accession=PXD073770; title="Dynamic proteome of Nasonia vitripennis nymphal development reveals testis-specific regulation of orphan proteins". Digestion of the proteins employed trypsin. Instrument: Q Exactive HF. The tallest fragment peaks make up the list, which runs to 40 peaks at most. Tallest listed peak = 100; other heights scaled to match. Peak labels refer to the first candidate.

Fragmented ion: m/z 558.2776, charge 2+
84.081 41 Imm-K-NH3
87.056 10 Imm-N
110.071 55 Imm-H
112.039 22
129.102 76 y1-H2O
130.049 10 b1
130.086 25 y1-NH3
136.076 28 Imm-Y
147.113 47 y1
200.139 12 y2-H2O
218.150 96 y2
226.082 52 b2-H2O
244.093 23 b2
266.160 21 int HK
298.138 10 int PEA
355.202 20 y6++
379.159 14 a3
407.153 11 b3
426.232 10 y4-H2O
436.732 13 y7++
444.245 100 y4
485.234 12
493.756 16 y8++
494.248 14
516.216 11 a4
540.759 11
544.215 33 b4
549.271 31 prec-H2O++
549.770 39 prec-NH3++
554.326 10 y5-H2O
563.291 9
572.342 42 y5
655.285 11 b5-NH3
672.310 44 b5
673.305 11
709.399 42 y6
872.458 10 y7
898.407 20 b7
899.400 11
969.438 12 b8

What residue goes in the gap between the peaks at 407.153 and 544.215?
It works out to 137.062, which fits histidine (H) (residue mass 137.059).

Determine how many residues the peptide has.
9 residues long.

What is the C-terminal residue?
K, lysine.

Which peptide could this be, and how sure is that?
[+42.0106]-SNYHKPEAK
Est. probability: 99%
Next best: none found

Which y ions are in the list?
y1, y2, y4, y5, y6, y7 and y8.